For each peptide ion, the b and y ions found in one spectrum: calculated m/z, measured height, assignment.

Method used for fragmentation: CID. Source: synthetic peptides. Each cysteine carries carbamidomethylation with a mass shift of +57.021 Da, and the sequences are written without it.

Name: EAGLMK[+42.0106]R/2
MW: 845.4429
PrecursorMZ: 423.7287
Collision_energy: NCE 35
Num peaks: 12
175.119 16 y1
201.087 4 b2
295.178 3 y4(2+)
323.689 15 y5(2+)
345.224 44 y2
359.207 2 y6(2+)
371.193 5 b4
476.265 100 y3
502.233 2 b5
589.349 2 y4
646.370 12 y5
672.339 2 b6

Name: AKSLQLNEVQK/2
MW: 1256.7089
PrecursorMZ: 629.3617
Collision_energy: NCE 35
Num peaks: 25
200.139 18 b2
275.171 6 y2
287.171 5 b3
365.708 2 y6(2+)
374.240 16 y3
378.224 1 b7(2+)
400.255 11 b4
429.738 5 y7(2+)
442.745 6 b8(2+)
486.280 7 y8(2+)
492.280 2 b9(2+)
503.282 12 y4
528.314 9 b5
556.309 7 b10(2+)
593.843 45 y10(2+)
617.325 33 y5
641.398 11 b6
730.409 51 y6
755.441 10 b7
858.468 41 y7
884.484 17 b8
971.552 33 y8
983.552 24 b9
1058.584 100 y9
1111.611 28 b10

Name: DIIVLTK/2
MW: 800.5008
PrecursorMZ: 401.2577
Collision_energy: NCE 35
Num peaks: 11
147.113 1 y1
229.118 34 b2
248.160 2 y2
342.202 7 b3
343.744 2 y6(2+)
361.245 4 y3
441.271 3 b4
460.313 16 y4
554.355 2 b5
573.397 100 y5
655.403 2 b6

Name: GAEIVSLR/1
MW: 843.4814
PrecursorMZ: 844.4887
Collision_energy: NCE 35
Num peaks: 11
258.108 8 b3
288.203 6 y2
371.193 13 b4
375.235 5 y3
470.261 6 b5
474.303 5 y4
557.293 6 b6
587.388 100 y5
670.377 5 b7
716.430 4 y6
787.467 3 y7

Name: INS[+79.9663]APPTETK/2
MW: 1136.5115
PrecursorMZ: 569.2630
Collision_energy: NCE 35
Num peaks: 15
228.134 10 b2
248.160 5 y2
336.682 2 y6(2+)
377.203 2 y3
395.133 4 b3
455.700 1 y8(2+)
466.170 6 b4
478.251 2 y4
512.721 10 y9(2+)
575.304 4 y5
672.356 100 y6
743.393 9 y7
761.323 2 b7
910.392 12 y8
1024.435 2 y9

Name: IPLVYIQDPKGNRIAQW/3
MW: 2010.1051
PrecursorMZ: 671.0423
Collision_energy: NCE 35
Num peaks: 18
205.097 2 y1
211.144 2 b2
324.228 1 b3
423.297 2 b4
486.772 1 y8(2+)
535.299 100 y9(2+)
586.360 2 b5
656.841 1 y11(2+)
699.444 1 b6
713.383 7 y12(2+)
794.915 36 y13(2+)
827.503 1 b7
844.442 36 y7
900.991 30 y15(2+)
904.015 3 b16(2+)
942.529 26 b8
949.518 15 y16(2+)
1069.590 4 y9

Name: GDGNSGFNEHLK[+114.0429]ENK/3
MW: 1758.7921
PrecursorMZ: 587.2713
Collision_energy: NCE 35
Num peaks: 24
173.056 3 b2
230.077 2 b3
261.156 6 y2
344.120 5 b4
373.214 1 y5(2+)
390.198 2 y3
431.152 5 b5
441.743 5 y6(2+)
506.265 5 y7(2+)
508.197 1 b10(2+)
563.286 38 y8(2+)
632.336 2 y4
635.242 1 b7
636.820 31 y9(2+)
665.331 88 y10(2+)
685.808 1 b12(2+)
708.847 100 y11(2+)
745.420 3 y5
749.285 2 b8
750.329 9 b13(2+)
765.868 16 y12(2+)
794.379 57 y13(2+)
807.351 2 b14(2+)
882.479 1 y6

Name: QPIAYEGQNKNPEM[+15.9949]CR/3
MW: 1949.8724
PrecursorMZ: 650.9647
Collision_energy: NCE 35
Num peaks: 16
354.644 39 y5(2+)
411.665 14 y6(2+)
475.713 7 y7(2+)
482.185 7 y3
532.734 11 y8(2+)
596.763 2 y9(2+)
611.228 5 y4
622.307 2 b11(2+)
625.274 50 y10(2+)
670.833 5 b12(2+)
689.796 100 y11(2+)
708.280 68 y5
771.327 77 y12(2+)
806.846 41 y13(2+)
822.323 20 y6
863.388 43 y14(2+)

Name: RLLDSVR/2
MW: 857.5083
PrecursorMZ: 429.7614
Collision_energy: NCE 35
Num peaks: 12
175.119 20 y1
270.192 2 b2
274.187 2 y2
351.711 5 y6(2+)
361.219 100 y3
383.277 6 b3
476.246 4 y4
498.303 99 b4
585.336 9 b5
589.330 7 y5
684.404 22 b6
702.414 10 y6

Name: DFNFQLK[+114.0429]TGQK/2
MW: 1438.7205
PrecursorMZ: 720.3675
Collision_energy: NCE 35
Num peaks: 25
263.103 11 b2
275.171 4 y2
332.193 23 y3
377.146 25 b3
433.241 89 y4
458.764 2 y7(2+)
504.251 3 b7(2+)
524.214 37 b4
532.298 19 y8(2+)
554.775 1 b8(2+)
583.285 1 b9(2+)
589.320 67 y9(2+)
647.315 2 b10(2+)
652.273 15 b5
662.854 100 y10(2+)
675.378 93 y5
765.357 31 b6
788.462 91 y6
916.521 76 y7
1007.495 31 b7
1063.589 48 y8
1108.542 11 b8
1165.564 4 b9
1177.632 9 y9
1293.622 15 b10

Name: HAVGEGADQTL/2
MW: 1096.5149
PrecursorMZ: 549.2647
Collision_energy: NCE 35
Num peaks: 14
209.103 2 b2
233.150 11 y2
308.172 5 b3
361.208 2 y3
433.194 2 b9(2+)
476.235 6 y4
483.717 100 b10(2+)
494.236 6 b5
604.294 5 y6
622.294 9 b7
737.321 5 b8
790.358 7 y8
865.380 21 b9
966.428 5 b10

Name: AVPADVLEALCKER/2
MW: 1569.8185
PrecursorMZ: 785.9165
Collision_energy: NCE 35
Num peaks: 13
553.298 1 b6
559.305 1 y9(2+)
592.287 3 y4
616.819 1 y10(2+)
700.864 100 y12(2+)
705.371 3 y5
750.398 1 y13(2+)
776.408 13 y6
905.451 5 y7
1018.535 6 y8
1117.603 2 y9
1232.630 1 y10
1400.720 2 y12